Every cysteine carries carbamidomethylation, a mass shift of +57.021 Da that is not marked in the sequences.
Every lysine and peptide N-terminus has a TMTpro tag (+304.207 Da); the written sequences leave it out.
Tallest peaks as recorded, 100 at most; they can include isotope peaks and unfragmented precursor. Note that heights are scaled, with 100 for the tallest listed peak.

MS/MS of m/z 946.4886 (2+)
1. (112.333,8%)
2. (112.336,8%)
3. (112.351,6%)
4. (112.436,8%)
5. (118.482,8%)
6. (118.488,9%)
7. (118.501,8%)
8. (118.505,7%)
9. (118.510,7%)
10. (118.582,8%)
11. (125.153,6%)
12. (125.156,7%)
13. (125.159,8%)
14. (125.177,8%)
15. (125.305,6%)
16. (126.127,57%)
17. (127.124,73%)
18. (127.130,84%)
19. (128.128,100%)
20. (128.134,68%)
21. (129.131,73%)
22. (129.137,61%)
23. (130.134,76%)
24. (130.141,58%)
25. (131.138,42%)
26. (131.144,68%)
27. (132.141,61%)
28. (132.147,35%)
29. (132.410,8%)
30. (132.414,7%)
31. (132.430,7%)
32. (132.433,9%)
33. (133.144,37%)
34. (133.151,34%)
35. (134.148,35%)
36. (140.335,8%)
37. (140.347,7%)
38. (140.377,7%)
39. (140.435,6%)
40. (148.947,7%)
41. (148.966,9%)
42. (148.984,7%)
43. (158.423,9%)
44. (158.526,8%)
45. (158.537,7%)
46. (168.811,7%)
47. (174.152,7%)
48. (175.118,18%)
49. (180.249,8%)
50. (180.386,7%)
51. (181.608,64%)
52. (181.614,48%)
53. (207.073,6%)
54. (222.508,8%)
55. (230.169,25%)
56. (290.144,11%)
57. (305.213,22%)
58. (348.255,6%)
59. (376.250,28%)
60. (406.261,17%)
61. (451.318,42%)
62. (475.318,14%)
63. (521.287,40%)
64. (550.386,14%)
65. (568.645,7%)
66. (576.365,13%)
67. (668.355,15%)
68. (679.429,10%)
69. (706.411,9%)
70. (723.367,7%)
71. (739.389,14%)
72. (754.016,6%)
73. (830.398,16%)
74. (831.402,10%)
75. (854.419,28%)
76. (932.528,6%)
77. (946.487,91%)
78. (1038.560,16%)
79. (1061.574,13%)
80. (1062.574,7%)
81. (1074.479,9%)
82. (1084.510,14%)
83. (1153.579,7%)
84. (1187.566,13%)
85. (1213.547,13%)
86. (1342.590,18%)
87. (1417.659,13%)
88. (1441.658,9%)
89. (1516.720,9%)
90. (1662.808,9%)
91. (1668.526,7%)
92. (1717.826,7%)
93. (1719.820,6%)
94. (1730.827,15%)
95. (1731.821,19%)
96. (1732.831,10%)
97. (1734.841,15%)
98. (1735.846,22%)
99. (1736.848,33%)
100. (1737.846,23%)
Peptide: TDFADTEEEVK
Probability: 0.99
Not ruled out: none close
Modified residues: only the fixed ones | Elemental formula: C70[13C]14H132N14[15N]4O30 | Calculated mass: 1890.9708 Da | Cleavages seen: 9 of 10 | Protein: Isoform 5 of Synaptotagmin-like protein 2 (SYTL2, Q9HCH5-7) | Species: Homo sapiens | Order not fixed by the main ion series: T6-E7
Peaks accounted for: y_1 at 451.318 | y_2 at 550.386 | y_3 at 679.429 | y_6 at 1038.560 | y_7 at 1153.579 | b_1 at 406.261 | b_2 at 521.287 | b_3 at 668.355 | b_4 at 739.389 | b_5 at 854.419 | b_7 at 1084.510 | b_8 at 1213.547 | b_9 at 1342.590 | b_10 at 1441.658 | prec++ at 946.487 | whole tag at 305.213 | tag reporter at 126.127 | tag reporter at 127.124 | tag reporter at 127.130 | tag reporter at 128.128 | tag reporter at 128.134 | tag reporter at 129.131 | tag reporter at 129.137 | tag reporter at 130.134 | tag reporter at 130.141 | tag reporter at 131.138 | tag reporter at 131.144 | tag reporter at 132.141 | tag reporter at 132.147 | tag reporter at 133.144 | tag reporter at 133.151 | tag reporter at 134.148

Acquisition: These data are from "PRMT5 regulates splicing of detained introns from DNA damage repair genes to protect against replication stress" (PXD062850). Sample origin: Homo sapiens. Experimental condition: material: Merkel cell carcinoma cells. Protease used: trypsin. Recorded with HCD fragmentation (instrument: Orbitrap Eclipse).